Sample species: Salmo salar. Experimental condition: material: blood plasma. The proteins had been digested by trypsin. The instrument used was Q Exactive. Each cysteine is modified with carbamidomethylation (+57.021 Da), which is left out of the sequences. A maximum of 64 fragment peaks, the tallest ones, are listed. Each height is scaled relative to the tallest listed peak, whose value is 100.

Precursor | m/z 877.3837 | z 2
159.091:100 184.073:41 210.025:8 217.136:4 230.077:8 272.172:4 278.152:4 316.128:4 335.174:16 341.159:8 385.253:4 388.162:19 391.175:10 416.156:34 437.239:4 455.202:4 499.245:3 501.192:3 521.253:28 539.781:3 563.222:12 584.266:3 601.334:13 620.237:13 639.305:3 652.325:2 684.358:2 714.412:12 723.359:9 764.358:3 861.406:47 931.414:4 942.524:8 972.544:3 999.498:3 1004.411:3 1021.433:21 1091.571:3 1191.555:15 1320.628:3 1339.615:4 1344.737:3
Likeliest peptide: (+43.01)-GEWFGLCPGWWGMK (prob. 90%)
Elemental formula: C83H108N20O19S2
Error: -0.7 ppm
Bonds covered: 10 of 13
Precursor neutral mass: 1752.753 Da
Peak assignments:
- 278.152: y2
- 335.174: y3
- 521.253: y4
- 764.358: y6
- 861.406: y7
- 1021.433: y8
- 1191.555: y10
- 230.077: b2
- 416.156: b3
- 563.222: b4
- 620.237: b5
- 1004.411: y8-NH3
- 388.162: a3
- 316.128: internal-EW
- 341.159: internal-PGW
- 391.175: internal-WFG
- 501.192: internal-CPGW
- 159.091: imm W